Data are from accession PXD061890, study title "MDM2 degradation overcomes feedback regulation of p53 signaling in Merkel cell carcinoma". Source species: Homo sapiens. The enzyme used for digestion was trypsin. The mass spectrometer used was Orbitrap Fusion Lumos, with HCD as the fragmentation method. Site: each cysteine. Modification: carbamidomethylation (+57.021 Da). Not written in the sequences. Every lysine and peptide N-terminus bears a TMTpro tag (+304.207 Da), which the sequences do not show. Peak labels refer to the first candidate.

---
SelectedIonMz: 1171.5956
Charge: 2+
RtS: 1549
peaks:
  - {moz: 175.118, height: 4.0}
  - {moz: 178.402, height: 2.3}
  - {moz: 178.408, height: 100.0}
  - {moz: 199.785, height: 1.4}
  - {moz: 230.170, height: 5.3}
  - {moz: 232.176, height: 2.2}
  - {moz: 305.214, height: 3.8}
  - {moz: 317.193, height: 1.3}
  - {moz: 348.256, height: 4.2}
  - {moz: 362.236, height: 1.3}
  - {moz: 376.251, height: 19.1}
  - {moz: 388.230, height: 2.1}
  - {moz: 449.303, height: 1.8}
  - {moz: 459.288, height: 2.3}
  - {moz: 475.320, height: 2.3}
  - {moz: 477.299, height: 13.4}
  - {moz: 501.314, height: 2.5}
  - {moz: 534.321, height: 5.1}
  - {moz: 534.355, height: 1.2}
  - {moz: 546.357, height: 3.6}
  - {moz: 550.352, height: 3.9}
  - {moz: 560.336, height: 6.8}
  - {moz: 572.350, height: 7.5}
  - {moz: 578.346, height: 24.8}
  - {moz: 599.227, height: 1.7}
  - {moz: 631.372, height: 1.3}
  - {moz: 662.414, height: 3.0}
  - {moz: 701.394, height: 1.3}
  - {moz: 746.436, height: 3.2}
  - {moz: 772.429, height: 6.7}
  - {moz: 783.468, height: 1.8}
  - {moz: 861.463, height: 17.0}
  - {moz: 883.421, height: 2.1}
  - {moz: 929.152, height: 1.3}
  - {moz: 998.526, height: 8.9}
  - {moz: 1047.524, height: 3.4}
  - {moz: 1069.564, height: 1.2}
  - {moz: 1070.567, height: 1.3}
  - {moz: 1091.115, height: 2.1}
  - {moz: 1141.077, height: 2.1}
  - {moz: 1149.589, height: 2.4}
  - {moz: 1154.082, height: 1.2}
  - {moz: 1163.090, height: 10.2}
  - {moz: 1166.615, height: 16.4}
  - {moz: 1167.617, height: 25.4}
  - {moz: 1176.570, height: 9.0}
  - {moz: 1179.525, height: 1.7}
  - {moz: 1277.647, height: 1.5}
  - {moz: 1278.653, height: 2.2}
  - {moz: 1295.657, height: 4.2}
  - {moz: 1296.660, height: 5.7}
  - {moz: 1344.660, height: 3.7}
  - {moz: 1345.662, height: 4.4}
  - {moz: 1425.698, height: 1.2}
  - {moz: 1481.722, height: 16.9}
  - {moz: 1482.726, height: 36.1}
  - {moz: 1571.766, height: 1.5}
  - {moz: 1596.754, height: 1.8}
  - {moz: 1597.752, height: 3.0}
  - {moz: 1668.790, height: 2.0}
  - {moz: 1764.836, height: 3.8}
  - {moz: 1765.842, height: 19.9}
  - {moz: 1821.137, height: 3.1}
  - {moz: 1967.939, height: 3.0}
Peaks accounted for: y1 = 175.118 | y3 = 317.193 | y4 = 388.230 | y5 = 501.314 | y6 = 572.350 | y7 = 701.394 | y8 = 772.429 | y10 = 998.526 | y11 = 1069.564 | y12 = 1166.615 | y13 = 1295.657 | y15 = 1481.722 | y16 = 1596.754 | y18 = 1764.836 | b1 = 376.251 | b2 = 477.299 | b3 = 578.346 | b5 = 746.436 | b6 = 861.463 | b8 = 1047.524 | b9 = 1176.570 | b11 = 1344.660 | y12-NH3 = 1149.589 | y13-H2O = 1277.647 | b2-H2O = 459.288 | b3-H2O = 560.336 | a1 = 348.256 | a2 = 449.303 | a3 = 550.352 | prec-NH3^2 = 1163.090 | PADGEE internal = 599.227 | whole tag = 305.214 | y11 iso1 = 1070.567 | y13-H2O iso1 = 1278.653 | y13 iso1 = 1296.660 | b11 iso1 = 1345.662 | y16 iso1 = 1597.752
Best match: ATTPADGEEPAPEAEALAAAR - 0.99
Modifications: only the fixed ones
Error: +1.9 ppm
Bond coverage: 16 of 20
Order not fixed by the main ion series: P4-A5, G7-E8, P12-E13